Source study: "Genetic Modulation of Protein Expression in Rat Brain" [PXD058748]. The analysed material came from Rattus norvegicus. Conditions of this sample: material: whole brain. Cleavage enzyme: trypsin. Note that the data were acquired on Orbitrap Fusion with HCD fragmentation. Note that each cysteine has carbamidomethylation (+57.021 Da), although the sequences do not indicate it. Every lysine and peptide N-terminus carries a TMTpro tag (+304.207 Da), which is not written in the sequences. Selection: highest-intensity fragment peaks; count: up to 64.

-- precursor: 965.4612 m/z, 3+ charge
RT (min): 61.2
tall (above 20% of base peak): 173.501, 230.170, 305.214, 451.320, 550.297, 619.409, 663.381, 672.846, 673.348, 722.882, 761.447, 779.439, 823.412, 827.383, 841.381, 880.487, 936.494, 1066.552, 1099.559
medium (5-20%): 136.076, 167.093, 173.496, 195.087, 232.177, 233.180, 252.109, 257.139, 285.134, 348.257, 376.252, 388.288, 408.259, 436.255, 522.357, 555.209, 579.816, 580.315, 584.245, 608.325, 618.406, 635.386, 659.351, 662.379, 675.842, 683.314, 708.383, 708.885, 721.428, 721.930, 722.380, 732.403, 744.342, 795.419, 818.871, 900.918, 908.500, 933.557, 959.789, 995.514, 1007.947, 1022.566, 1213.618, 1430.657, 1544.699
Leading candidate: MNLCLYCGNGGHFADTCPAK - 99%
Modifications: only the fixed ones
Formula: C111[13C]14H194N30[15N]4O36S4
Error: -0.4 ppm
Residues whose order the peaks leave open: C7-N9
Matched peaks: 136.08 imm(Y), 167.09 internal GH-28, 195.09 internal GH, 252.11 internal GGH, 257.14 internal HF-28, 285.13 internal HF, 305.21 intact tag, 408.26 a1, 436.26 b1, 451.32 y1, 522.36 y2, 550.30 b2, 619.41 y3, 635.39 a3, 663.38 b3, 675.84 y9^2+, 779.44 y4, 795.42 a4, 823.41 b4, 841.38 b12^2+, 880.49 y5, 908.50 a5, 936.49 b5, 959.79 precursor-17^3+, 995.51 y6, 1007.95 b15^2+, 1066.55 y7, 1099.56 b6, 1213.62 y8, 1430.66 b9, 1544.70 b11